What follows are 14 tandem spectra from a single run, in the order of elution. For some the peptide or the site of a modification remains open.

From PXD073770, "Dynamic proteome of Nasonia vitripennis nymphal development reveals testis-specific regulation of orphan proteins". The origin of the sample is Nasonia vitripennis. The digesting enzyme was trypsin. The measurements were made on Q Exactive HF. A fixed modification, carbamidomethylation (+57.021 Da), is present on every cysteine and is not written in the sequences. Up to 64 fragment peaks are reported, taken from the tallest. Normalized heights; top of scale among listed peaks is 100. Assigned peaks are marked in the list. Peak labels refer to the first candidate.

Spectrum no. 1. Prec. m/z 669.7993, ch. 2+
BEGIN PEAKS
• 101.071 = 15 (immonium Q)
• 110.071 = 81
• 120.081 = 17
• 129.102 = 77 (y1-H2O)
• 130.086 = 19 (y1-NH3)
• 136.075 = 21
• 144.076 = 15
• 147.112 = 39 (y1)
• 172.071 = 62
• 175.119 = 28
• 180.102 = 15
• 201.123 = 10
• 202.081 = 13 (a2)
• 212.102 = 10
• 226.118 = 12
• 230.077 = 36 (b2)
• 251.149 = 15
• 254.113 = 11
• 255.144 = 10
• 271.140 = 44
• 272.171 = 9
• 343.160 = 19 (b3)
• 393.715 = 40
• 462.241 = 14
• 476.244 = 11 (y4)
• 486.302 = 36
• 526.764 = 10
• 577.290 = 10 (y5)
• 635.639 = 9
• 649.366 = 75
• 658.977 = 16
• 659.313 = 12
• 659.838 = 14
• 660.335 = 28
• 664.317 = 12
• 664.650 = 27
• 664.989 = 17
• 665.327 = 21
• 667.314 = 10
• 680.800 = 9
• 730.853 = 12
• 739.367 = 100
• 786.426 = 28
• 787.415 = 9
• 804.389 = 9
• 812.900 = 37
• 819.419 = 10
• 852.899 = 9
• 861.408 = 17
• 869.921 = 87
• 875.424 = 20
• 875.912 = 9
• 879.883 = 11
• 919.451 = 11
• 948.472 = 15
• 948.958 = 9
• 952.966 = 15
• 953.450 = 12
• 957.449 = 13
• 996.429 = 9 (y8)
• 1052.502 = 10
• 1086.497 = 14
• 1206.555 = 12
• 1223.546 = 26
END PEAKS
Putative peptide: NDLNSW[Dioxidation]TSNQK
Estimated probability: 35%

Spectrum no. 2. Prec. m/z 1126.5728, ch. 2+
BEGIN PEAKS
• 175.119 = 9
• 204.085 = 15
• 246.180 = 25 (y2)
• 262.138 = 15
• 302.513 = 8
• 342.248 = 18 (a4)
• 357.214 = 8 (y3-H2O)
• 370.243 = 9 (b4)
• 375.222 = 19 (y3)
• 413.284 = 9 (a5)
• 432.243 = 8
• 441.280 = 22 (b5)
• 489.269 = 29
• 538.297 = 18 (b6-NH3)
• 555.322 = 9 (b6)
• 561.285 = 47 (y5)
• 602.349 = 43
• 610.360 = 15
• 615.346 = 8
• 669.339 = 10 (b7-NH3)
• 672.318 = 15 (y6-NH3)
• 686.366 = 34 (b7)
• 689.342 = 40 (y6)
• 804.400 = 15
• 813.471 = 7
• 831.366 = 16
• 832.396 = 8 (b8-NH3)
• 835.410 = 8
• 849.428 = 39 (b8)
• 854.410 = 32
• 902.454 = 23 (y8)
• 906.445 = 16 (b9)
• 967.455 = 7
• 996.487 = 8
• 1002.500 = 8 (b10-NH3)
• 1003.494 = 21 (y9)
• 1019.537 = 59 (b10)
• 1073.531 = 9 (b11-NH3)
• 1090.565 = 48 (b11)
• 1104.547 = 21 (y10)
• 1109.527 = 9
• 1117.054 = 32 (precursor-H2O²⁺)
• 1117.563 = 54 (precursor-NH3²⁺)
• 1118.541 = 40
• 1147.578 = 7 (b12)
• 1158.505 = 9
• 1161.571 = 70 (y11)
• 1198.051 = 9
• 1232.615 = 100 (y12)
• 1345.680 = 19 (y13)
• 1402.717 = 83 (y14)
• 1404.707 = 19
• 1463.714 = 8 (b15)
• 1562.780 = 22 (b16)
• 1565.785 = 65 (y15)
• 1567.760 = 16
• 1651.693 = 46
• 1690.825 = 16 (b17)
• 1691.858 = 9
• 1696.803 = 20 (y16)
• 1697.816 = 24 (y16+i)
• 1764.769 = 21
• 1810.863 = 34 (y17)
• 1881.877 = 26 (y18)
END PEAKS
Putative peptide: KAGIANMYGIAGTTNVQGEEVK picked at isotope +1
Estimated probability: 99%

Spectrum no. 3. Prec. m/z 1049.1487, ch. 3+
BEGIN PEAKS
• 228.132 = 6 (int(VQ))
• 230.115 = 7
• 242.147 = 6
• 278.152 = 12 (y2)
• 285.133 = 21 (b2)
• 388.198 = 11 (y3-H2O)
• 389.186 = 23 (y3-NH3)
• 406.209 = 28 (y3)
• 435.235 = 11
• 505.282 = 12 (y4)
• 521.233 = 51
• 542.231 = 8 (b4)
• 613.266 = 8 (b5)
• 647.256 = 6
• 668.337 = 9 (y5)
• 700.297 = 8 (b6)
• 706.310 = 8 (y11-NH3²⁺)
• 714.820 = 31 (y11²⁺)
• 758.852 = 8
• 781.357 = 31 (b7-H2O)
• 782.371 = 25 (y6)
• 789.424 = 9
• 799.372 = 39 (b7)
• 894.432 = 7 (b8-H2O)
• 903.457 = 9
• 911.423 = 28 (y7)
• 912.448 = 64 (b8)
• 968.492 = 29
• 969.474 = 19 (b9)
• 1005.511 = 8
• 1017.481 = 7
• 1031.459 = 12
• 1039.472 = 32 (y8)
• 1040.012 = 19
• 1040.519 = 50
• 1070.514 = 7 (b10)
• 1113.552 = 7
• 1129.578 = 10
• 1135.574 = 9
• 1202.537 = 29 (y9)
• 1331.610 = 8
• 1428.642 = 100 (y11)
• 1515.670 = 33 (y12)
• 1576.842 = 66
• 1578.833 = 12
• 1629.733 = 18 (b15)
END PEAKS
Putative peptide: FHQEASVIGTTQDTNSPEYQENYVQMK picked at isotope +1
Estimated probability: 95%

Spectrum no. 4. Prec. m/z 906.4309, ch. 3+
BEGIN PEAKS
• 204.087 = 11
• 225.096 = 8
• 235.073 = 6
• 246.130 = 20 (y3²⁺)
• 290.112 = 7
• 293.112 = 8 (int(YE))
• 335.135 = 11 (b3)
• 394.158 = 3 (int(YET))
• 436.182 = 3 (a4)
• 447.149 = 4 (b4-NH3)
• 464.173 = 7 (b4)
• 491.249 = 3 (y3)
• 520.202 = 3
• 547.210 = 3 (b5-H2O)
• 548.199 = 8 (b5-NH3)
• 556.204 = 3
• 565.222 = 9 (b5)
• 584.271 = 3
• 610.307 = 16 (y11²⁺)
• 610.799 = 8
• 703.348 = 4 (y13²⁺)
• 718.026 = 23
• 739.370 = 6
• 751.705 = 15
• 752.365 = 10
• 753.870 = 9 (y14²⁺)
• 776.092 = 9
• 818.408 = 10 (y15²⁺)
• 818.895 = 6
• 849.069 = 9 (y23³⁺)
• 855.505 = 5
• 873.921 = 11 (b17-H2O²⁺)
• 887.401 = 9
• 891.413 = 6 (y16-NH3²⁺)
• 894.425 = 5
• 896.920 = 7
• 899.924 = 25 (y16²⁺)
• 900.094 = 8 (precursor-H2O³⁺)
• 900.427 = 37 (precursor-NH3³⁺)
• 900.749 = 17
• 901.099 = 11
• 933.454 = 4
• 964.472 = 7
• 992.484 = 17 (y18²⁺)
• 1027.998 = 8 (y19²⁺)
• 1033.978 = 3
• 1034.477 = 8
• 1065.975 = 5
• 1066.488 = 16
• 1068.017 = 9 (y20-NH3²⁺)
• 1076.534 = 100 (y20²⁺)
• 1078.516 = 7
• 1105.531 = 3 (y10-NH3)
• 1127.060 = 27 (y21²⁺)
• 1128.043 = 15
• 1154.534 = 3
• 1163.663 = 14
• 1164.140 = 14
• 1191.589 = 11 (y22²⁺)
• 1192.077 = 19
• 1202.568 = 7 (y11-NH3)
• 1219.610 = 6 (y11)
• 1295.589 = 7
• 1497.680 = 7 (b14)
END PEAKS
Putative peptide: GNYETPAGKYETSVPGIFAAGDCRR picked at isotope +1
Estimated probability: 90%

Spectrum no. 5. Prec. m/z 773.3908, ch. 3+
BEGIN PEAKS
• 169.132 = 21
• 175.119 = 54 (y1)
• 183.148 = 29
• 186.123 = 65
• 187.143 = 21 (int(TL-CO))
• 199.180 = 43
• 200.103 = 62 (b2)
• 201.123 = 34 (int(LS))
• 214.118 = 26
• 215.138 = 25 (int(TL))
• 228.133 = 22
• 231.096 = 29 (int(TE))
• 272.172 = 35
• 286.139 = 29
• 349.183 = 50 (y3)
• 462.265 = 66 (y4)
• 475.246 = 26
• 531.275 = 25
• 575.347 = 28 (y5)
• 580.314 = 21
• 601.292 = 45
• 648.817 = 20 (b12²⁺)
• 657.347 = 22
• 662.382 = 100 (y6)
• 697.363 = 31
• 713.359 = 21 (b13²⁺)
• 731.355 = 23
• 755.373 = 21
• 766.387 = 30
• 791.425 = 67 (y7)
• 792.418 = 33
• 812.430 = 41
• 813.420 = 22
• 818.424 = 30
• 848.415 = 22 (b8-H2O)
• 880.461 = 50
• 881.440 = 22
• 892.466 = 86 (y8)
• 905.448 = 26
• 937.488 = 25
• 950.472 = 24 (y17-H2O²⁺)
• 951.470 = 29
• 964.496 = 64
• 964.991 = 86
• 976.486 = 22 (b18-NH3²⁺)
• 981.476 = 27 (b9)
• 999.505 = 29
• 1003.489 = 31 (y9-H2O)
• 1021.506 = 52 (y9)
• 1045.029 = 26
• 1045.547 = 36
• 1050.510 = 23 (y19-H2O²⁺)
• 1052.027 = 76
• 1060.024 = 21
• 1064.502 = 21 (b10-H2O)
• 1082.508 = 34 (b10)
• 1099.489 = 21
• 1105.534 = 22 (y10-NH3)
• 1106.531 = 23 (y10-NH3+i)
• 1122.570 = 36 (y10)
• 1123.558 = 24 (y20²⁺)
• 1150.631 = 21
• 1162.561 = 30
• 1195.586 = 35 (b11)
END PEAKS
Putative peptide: AQLSLSHEDTLTETESIISSR picked at isotope +1
Estimated probability: 99%

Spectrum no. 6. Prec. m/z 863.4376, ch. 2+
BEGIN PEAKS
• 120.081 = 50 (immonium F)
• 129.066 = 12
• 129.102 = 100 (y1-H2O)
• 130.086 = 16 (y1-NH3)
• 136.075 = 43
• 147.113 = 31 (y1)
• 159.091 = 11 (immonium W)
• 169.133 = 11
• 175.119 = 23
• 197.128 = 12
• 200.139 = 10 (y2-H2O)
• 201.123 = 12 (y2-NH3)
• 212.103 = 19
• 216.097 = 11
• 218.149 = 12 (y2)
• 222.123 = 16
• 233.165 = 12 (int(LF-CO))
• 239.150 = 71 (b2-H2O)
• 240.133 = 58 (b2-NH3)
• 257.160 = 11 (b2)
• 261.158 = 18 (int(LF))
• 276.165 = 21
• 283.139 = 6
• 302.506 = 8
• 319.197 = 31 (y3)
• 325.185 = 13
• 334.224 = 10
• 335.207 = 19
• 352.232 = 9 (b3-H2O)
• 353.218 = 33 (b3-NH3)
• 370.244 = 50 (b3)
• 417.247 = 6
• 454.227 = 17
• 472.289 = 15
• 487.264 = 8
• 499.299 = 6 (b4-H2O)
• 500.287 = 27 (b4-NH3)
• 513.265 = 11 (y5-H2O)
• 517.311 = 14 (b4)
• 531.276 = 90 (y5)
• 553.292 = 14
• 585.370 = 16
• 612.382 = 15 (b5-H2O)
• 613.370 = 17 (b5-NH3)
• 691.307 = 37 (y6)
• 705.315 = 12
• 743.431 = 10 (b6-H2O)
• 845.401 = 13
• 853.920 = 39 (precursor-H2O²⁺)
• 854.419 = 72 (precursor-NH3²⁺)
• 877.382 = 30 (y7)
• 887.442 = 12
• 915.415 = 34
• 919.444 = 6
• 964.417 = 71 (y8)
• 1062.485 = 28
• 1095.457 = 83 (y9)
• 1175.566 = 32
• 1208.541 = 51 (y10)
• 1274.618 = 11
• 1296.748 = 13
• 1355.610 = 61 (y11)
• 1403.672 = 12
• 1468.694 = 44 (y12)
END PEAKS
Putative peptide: QKLFLMSWCPDTAK picked at isotope +1
Estimated probability: 99%

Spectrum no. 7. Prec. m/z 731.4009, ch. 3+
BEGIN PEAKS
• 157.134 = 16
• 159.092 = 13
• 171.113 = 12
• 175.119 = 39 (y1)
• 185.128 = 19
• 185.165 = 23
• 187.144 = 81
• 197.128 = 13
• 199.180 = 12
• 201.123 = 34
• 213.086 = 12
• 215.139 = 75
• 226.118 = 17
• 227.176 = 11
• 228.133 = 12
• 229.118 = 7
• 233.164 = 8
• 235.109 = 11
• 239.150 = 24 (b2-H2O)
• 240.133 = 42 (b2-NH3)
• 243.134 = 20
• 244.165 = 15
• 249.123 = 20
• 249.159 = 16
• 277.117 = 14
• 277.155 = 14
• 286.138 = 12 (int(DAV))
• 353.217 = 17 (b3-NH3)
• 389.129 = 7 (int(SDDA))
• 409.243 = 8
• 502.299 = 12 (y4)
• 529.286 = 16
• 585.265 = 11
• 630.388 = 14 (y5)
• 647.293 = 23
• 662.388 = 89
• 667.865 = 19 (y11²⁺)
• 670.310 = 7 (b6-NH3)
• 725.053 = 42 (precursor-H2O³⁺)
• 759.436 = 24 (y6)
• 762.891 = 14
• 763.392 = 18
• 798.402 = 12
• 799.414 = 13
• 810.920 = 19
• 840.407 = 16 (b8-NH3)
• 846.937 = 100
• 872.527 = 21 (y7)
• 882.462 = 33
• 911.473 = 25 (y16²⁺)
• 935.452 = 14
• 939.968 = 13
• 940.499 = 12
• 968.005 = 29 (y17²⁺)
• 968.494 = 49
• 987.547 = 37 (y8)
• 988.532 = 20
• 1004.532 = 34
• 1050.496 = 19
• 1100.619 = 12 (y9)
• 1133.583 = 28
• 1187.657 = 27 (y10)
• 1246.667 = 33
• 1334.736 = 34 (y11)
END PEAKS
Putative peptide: QKLSDDAVFSLDLEKEVVR picked at isotope +1
Estimated probability: 85%

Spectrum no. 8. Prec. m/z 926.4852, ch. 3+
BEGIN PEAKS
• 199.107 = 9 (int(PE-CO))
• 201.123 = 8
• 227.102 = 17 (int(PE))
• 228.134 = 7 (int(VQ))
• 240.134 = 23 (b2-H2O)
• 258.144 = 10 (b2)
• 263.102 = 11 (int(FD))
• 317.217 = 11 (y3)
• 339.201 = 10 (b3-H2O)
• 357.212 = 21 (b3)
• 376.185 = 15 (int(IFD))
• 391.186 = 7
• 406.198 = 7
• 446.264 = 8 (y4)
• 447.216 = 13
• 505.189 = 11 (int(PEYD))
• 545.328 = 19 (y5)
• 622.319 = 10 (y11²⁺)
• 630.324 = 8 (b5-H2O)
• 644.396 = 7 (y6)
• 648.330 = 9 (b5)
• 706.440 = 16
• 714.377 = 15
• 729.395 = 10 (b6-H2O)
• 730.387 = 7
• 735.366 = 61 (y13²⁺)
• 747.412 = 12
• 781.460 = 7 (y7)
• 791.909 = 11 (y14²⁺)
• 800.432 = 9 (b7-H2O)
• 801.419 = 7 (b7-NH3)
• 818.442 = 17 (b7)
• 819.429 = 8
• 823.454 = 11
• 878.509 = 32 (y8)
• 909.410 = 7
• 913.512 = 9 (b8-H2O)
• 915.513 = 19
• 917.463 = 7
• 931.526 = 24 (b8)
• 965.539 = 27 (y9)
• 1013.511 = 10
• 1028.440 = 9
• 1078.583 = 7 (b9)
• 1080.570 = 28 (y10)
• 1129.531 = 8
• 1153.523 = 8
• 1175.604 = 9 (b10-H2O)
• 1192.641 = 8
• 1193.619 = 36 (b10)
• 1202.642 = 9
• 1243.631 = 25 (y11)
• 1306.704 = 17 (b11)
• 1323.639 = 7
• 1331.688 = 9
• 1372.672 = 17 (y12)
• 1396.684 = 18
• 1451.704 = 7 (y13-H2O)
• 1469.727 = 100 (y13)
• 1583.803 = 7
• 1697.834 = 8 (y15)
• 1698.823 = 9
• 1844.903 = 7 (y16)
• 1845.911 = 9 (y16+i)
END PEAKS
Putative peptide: EKVQYVAIFDLPEYDSPHVVEGLK picked at isotope +2
Estimated probability: 99%

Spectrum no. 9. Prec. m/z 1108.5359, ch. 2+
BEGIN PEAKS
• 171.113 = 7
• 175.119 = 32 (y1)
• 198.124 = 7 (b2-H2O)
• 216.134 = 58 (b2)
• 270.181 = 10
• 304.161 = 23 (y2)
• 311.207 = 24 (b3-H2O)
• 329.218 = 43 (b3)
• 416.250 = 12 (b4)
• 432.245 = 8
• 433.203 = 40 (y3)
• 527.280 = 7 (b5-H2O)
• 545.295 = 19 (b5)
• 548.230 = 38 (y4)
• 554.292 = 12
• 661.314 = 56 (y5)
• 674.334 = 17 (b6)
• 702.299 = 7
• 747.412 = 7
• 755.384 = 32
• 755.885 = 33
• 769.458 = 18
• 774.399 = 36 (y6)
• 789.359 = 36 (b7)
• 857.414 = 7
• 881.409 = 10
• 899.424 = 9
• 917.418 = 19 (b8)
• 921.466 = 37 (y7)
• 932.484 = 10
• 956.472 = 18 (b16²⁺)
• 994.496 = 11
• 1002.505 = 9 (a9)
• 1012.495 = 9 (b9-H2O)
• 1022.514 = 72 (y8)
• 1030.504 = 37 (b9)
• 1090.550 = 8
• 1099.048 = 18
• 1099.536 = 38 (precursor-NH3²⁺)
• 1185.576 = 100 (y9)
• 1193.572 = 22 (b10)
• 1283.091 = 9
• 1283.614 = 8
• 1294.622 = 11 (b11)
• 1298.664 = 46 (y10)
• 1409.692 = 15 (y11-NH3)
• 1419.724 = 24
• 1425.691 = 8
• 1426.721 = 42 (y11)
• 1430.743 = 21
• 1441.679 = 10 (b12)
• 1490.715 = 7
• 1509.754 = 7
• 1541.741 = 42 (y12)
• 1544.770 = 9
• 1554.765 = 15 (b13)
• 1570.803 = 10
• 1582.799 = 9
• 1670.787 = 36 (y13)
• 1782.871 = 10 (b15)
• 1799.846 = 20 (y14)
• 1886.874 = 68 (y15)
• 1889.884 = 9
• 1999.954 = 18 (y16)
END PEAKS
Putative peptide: SKISEEDQLYTFILDEER picked at isotope +1
Estimated probability: 99%

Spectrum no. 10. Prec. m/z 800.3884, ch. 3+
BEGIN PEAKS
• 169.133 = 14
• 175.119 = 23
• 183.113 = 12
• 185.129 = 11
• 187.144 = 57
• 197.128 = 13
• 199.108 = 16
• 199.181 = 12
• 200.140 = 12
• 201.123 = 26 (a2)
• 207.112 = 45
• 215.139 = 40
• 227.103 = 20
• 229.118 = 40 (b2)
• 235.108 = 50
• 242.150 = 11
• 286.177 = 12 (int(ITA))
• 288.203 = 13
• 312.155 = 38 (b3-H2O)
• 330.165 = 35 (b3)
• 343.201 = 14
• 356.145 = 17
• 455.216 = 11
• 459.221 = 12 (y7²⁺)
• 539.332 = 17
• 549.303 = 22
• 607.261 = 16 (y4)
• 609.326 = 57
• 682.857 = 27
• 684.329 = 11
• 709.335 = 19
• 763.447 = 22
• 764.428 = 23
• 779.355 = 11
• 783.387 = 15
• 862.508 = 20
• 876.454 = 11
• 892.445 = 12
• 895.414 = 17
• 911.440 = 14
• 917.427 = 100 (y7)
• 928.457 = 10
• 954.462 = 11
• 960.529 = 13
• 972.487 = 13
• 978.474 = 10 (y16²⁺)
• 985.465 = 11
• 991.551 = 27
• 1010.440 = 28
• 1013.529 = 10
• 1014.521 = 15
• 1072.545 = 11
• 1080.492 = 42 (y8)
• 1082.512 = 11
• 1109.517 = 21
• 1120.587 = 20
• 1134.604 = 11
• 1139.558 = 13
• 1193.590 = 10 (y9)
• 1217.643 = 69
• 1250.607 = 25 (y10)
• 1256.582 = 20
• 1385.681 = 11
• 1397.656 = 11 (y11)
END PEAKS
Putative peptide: LDTITALLCM[Oxidation]GLYPNVCYHK picked at isotope +1
Estimated probability: 90%

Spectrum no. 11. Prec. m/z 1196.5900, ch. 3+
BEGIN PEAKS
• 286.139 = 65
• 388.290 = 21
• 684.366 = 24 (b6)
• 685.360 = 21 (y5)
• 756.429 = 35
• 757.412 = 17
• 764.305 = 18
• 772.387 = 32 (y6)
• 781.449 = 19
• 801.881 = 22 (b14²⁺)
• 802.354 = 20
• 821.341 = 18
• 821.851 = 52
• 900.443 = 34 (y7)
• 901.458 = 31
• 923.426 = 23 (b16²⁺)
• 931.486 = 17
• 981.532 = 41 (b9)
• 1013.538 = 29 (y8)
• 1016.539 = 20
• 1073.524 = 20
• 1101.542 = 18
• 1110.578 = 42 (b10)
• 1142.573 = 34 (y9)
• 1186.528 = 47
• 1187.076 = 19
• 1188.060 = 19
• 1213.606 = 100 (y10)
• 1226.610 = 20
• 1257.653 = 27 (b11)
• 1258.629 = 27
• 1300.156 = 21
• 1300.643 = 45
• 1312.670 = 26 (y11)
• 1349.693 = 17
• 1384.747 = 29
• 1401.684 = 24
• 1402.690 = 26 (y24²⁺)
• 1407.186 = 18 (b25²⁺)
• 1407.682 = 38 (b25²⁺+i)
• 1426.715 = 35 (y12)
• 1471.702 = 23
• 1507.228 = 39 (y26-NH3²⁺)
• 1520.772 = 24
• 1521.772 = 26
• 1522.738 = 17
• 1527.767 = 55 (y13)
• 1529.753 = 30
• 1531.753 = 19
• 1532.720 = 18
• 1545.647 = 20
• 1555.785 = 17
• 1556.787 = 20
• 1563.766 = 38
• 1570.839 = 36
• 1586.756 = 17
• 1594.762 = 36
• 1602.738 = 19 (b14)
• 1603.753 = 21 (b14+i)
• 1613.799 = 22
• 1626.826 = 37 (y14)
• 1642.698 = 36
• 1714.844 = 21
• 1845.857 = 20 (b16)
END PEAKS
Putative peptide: AEVVREPSIEFCNAQDIVTNVAEIQSFDLYK picked at isotope +3
Estimated probability: 90%

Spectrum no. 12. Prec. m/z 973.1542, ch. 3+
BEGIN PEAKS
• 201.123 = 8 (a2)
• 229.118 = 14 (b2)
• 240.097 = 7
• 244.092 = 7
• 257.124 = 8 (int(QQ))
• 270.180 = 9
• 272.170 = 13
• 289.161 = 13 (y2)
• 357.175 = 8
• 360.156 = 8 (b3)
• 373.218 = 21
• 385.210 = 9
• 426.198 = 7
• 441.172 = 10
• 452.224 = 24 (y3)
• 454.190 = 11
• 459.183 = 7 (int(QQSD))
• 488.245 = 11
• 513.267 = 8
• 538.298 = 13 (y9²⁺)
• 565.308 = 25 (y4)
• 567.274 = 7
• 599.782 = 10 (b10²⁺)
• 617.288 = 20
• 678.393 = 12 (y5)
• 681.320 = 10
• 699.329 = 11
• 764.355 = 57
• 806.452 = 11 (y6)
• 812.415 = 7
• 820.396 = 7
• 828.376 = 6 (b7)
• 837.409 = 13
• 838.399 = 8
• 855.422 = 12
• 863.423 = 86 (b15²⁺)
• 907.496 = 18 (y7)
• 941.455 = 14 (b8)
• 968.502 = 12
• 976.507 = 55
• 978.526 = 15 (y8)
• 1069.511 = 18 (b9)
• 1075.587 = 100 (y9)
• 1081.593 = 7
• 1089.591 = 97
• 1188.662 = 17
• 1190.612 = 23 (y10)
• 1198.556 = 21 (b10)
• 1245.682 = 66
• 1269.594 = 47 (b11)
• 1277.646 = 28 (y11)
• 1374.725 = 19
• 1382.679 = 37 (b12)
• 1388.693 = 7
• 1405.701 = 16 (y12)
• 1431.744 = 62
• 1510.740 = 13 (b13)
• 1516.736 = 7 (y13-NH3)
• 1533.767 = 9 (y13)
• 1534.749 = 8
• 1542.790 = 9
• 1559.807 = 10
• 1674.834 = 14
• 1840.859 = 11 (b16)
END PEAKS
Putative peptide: DLMLMSHLQEAIQQSDPATQILYNR picked at isotope +2
Estimated probability: 99%

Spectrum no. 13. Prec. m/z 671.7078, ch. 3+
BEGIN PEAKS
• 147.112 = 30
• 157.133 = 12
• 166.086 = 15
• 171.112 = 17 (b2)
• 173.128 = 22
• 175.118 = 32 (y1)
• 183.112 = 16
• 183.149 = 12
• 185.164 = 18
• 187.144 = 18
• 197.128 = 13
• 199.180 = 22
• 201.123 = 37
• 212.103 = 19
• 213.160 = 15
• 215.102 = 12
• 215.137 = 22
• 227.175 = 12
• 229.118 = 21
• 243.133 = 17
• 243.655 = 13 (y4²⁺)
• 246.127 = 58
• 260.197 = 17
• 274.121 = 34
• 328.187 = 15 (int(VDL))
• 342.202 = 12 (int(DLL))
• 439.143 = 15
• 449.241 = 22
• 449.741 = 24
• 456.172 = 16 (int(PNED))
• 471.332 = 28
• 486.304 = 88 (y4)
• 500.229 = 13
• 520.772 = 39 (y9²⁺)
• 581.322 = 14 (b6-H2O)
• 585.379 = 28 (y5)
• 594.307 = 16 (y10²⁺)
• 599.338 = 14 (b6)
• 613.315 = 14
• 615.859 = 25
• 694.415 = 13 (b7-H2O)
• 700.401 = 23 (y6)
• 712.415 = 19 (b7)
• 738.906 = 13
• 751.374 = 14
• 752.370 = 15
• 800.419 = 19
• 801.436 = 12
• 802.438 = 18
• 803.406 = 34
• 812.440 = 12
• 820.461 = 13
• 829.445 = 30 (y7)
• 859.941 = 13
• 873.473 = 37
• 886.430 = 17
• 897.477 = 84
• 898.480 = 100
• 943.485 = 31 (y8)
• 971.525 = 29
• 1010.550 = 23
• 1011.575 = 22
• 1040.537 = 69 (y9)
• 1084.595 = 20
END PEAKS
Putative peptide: LGLTVDLLFPNEDVPLTR picked at isotope +1
Estimated probability: 99%

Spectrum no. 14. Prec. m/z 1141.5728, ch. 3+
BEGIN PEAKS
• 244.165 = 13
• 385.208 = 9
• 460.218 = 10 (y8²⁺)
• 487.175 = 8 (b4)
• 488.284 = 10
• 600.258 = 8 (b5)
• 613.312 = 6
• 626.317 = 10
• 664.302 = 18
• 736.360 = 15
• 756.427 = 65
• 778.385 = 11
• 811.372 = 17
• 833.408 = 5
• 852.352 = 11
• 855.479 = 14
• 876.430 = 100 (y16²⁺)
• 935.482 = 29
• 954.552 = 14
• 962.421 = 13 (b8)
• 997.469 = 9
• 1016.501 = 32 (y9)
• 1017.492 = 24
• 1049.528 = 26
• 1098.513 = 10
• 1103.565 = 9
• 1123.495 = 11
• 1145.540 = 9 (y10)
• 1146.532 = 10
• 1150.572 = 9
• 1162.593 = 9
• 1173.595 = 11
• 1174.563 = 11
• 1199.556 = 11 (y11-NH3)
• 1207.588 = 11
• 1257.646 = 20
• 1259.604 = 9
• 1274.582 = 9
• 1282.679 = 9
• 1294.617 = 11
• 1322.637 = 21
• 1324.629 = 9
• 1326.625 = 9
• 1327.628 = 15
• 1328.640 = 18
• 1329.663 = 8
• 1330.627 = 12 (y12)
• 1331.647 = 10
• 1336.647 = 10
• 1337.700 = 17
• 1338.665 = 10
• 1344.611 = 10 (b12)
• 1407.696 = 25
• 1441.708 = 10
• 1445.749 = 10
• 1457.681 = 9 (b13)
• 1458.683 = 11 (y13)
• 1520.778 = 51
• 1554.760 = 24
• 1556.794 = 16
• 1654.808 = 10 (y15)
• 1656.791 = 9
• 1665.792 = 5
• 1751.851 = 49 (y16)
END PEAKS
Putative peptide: NQDEISFQPGDIIIVPPVQNAEPGWMAGEIR picked at isotope +2
Estimated probability: 90%